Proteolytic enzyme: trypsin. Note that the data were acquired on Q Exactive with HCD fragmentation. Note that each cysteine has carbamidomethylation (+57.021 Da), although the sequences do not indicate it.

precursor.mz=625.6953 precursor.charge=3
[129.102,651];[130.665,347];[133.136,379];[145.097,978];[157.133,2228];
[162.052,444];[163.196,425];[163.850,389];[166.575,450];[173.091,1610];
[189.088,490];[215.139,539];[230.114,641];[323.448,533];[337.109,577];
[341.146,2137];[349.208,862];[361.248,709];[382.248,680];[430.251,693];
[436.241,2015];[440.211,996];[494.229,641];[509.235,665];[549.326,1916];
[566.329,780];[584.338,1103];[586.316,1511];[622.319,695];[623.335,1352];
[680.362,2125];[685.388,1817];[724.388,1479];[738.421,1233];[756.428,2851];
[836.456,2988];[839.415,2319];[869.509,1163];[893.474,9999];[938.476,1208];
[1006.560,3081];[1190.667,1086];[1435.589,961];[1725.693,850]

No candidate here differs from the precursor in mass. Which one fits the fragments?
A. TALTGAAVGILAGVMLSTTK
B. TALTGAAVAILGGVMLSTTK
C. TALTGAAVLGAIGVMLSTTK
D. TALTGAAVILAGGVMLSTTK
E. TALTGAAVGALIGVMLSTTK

B. How many b and y ions match? 9 for A, 13 for B, 9 for C, 10 for D and 9 for E.

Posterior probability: 99%
Peak identities: {"y1-H2O+": 129.102, "a2+": 145.097, "b2+": 173.091, "internal ST": 189.088, "internal LT": 215.139, "internal TGA": 230.114, "y3+": 349.208, "y4+": 436.241, "y5+": 549.326, "b7+": 586.316, "y6+": 680.362, "b8+": 685.388, "b9-H2O+": 738.421, "b9+": 756.428, "y8+": 836.456, "b10+": 869.509, "y9+": 893.474, "y10+": 1006.560, "y12+": 1190.667}